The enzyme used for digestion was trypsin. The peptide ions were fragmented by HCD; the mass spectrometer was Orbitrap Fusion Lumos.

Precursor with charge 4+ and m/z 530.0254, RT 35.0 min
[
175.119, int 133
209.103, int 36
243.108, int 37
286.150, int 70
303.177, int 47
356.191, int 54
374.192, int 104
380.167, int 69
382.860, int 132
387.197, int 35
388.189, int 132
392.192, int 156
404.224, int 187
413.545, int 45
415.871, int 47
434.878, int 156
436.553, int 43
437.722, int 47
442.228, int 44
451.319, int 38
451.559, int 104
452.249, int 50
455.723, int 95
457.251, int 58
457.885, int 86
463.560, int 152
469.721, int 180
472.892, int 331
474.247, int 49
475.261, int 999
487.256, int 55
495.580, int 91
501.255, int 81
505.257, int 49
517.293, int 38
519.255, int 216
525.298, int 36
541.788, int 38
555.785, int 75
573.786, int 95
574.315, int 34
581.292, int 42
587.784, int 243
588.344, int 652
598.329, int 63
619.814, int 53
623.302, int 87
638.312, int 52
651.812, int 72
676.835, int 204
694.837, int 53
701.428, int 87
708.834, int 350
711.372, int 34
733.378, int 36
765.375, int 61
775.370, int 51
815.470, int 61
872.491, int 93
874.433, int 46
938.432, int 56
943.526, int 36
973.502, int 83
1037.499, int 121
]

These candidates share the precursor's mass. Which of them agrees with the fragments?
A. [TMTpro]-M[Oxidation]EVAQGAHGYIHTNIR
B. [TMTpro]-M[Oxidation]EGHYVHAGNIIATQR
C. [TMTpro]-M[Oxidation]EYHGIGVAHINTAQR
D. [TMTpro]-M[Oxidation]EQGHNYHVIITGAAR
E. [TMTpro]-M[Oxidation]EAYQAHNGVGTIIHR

B = [TMTpro]-M[Oxidation]EGHYVHAGNIIATQR. Match counts for b and y ions: 7 for A, 27 for B, 8 for C, 9 for D and 4 for E.

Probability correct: 99%
Matched peaks: 475.26 is y4; 588.34 is y5; 708.83 is b10++; 472.89 is b10+++; 587.78 is b7++; 519.26 is b6++; 404.22 is y3; 469.72 is b5++; 392.19 is b7+++; 434.88 is b9+++; 175.12 is y1; 388.19 is b4++; 1037.50 is b6; 872.49 is y8; 623.30 is b8++; 701.43 is y6; 973.50 is b6-CH4SO; 651.81 is b9++; 286.15 is y2-NH3; 380.17 is int HAGN; 765.38 is b11++; 815.47 is y7; 457.25 is y4-H2O; 938.43 is b5; 356.19 is int AGNI; 638.31 is b3; 775.37 is b4; 452.25 is b1; 303.18 is y2; 415.87 is b8+++; 874.43 is b5-CH4SO; 581.29 is b2; 517.29 is b2-CH4SO; 243.11 is int AGN; 943.53 is y9; 209.10 is int HA; 387.20 is y3-NH3; 574.32 is b3-CH4SO; 711.37 is b4-CH4SO